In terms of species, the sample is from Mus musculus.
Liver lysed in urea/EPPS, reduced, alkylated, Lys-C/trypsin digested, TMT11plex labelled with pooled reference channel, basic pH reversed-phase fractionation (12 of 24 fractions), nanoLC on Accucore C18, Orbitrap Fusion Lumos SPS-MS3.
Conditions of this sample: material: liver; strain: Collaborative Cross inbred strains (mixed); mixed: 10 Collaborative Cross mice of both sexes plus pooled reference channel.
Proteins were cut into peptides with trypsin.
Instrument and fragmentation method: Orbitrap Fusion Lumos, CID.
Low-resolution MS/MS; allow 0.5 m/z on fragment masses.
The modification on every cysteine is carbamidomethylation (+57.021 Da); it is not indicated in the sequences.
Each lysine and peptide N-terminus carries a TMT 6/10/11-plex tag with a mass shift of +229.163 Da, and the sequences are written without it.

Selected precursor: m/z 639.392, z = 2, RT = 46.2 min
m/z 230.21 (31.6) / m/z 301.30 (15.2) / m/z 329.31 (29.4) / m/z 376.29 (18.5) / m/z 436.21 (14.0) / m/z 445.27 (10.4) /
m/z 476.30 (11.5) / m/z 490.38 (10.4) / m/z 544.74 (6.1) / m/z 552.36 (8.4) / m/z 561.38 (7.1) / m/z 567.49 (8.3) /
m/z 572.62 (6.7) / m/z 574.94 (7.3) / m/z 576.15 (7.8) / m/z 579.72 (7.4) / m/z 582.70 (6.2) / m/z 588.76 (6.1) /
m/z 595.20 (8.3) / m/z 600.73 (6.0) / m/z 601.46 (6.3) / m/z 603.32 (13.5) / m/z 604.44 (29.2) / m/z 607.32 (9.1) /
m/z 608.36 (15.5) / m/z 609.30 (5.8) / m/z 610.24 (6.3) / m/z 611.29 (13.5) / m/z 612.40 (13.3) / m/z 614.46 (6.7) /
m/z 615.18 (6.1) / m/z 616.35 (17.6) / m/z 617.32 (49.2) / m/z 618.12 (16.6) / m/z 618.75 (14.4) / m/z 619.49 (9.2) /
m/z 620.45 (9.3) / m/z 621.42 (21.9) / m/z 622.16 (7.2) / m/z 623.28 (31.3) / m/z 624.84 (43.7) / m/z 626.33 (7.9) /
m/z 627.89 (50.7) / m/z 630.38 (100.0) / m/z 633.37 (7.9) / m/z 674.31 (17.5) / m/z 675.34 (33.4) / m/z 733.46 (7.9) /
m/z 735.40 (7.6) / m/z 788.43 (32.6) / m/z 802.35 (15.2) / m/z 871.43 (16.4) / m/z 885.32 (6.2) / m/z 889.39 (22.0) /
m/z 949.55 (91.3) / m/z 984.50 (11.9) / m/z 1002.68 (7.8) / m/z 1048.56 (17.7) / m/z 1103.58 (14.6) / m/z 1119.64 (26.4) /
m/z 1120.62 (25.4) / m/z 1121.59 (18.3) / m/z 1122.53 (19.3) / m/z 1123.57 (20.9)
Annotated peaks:
490.38  y4+
603.32  y5+
674.31  y6+
802.35  y7+
949.55  y8+
329.31  b1+
476.30  b2+
604.44  b3+
675.34  b4+
788.43  b5+
889.39  b6+
1002.68  b7+
1103.58  b8+
871.43  b6-H2O+
984.50  b7-H2O+
301.30  a1+
576.15  a3+
630.38  precursor-H2O++
Interpretation: VFQAITLTR (prob. 0.99)
Molecular formula: C56[13C]4H101N14[15N]O15
Monoisotopic mass: 1276.7706 Da
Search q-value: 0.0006
From protein: Uroporphyrinogen decarboxylase (Urod, P70697)
Position in protein: 134-142
Species: Mus musculus
Neutral mass: 1276.769 Da
Cleavage: one end was not made by the enzyme